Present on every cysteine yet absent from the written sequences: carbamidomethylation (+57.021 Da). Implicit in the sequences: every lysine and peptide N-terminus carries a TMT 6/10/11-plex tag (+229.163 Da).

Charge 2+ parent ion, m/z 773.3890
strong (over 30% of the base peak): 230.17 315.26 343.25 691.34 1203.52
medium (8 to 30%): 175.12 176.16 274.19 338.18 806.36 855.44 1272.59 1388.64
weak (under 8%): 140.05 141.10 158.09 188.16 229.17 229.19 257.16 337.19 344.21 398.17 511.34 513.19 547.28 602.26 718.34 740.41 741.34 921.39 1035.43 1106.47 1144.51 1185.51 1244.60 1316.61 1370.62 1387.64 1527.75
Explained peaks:
230.17  tag ion
1203.52  y12
343.25  b1
315.26  a1
691.34  y7
274.19  y2
175.12  y1
806.36  y8
855.44  b6
1272.59  b11
1106.47  y11
1035.43  y10
602.26  y12(2+)
740.41  b5
1185.51  y12-H2O
257.16  y2-NH3
158.09  y1-NH3
513.19  internal-PANDD
921.39  y9
511.34  b3
398.17  internal-PAND
1244.60  a11
547.28  y5
Best match: LPANDDGSSGEVR
Confidence: 0.99
Mods: only the fixed ones | Precursor mass error: +0.1 ppm | Protein: NIDO domain-containing protein (NEMVEDRAFT_v1g86213, A7RMB3) | Location: 13-25 | Observed mass: 1544.763 Da

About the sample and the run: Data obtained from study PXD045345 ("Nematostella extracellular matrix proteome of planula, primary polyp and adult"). Organism of origin: Nematostella vectensis. Recorded for this sample: material: decellularized mesoglea (extracellular matrix). Proteins were cut into peptides with trypsin. The data come from Q Exactive.